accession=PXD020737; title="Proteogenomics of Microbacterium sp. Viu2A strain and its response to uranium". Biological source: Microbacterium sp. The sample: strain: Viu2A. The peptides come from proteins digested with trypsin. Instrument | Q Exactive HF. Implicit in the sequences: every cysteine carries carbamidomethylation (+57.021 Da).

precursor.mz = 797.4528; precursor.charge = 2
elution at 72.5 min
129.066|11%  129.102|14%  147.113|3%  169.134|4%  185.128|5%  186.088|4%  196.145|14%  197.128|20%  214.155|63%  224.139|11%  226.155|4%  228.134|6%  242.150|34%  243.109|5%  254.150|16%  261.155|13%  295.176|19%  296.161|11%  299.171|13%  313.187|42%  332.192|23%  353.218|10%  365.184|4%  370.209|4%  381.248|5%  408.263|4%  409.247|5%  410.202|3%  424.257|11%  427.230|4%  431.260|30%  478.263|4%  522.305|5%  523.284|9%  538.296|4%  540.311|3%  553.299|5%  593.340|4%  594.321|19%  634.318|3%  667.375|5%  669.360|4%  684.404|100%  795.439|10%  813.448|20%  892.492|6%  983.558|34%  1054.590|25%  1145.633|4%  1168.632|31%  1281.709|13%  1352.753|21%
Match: QIALNAGLEPGVVANK [near certain, 99%]
Modifications: none | Calculated mass: 1592.8886 Da | Error: +1.5 ppm | Bond coverage: 11 of 15 | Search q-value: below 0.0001 | Observed mass: 1592.891 Da | Stretches of unproven order: Q1-I2, G7-L8, P10-V12
Ion assignments:
129.066|11%[int. AG]  129.102|14%[y1-H2O]  147.113|3%[y1]  169.134|4%[none]  185.128|5%[int. IA]  186.088|4%[int. NA]  196.145|14%[none]  197.128|20%[none]  214.155|63%[a2]  224.139|11%[b2-H2O]  226.155|4%[none]  228.134|6%[int. LN]  242.150|34%[b2]  243.109|5%[int. NAG]  254.150|16%[int. PGV]  261.155|13%[y2]  295.176|19%[b3-H2O]  296.161|11%[b3-NH3]  299.171|13%[int. ALN]  313.187|42%[b3]  332.192|23%[y3]  353.218|10%[int. PGVV]  365.184|4%[none]  370.209|4%[int. ALNA]  381.248|5%[none]  408.263|4%[b4-H2O]  409.247|5%[b4-NH3]  410.202|3%[none]  424.257|11%[int. PGVVA]  427.230|4%[none]  431.260|30%[y4]  478.263|4%[none]  522.305|5%[b5-H2O]  523.284|9%[b5-NH3]  538.296|4%[int. PGVVAN]  540.311|3%[b5]  553.299|5%[none]  593.340|4%[b6-H2O]  594.321|19%[b6-NH3]  634.318|3%[none]  667.375|5%[y7-NH3]  669.360|4%[none]  684.404|100%[y7]  795.439|10%[y8-H2O]  813.448|20%[y8]  892.492|6%[b9-H2O]  983.558|34%[y10]  1054.590|25%[y11]  1145.633|4%[b12-H2O]  1168.632|31%[y12]  1281.709|13%[y13]  1352.753|21%[y14]